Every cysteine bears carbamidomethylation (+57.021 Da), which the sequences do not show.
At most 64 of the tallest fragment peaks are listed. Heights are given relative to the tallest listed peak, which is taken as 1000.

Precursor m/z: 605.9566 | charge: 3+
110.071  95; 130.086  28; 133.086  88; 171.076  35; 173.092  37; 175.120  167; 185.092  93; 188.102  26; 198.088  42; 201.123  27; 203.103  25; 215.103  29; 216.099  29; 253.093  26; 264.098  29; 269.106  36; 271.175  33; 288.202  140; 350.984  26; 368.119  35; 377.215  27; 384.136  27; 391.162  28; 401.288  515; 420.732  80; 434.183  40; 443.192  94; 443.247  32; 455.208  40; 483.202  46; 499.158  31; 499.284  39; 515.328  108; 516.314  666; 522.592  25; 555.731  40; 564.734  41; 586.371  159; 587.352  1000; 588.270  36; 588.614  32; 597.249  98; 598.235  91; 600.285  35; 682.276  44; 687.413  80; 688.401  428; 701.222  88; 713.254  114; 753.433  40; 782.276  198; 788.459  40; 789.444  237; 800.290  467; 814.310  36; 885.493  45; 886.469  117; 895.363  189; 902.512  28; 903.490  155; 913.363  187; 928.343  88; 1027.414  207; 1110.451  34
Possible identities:
#1 VDMHDDSLNTTAN[Deamidated]LIR 99%
Chemical formula: C74H122N22O29S
Precursor mass error: +0.6 ppm
Intensity explained: 80%
Taxon: Homo sapiens
Observed mass: 1814.848 Da
Identified fragments:
ion	m/z
imm. H	110.071
internal-TA	173.092
y_1	175.120
internal-TT-H2O	185.092
internal-NT-CO	188.102
internal-NT-H2O	198.088
internal-SL	201.123
internal-TT	203.103
b_2	215.103
internal-NT	216.099
internal-HD	253.093
internal-MH	269.106
y_2-NH3	271.175
y_2	288.202
internal-HDD	368.119
internal-DMH	384.136
y_3	401.288
y_8-H2O^2	443.247
a_4	455.208
b_4	483.202
internal-DMHD	499.158
y_4-NH3	499.284
y_4	516.314
b_10-H2O^2	555.731
b_10^2	564.734
y_5	587.352
b_5	598.235
precursor-NH3^3	600.285
y_6	688.401
b_6	713.254
b_7-H2O	782.276
y_7	789.444
b_7	800.290
y_8-NH3	886.469
b_8-H2O	895.363
y_8	903.490
b_8	913.363
b_9	1027.414
b_10-H2O	1110.451

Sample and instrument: This one is from Homo sapiens. Digestion protease: trypsin. Which fragmentation method? HCD.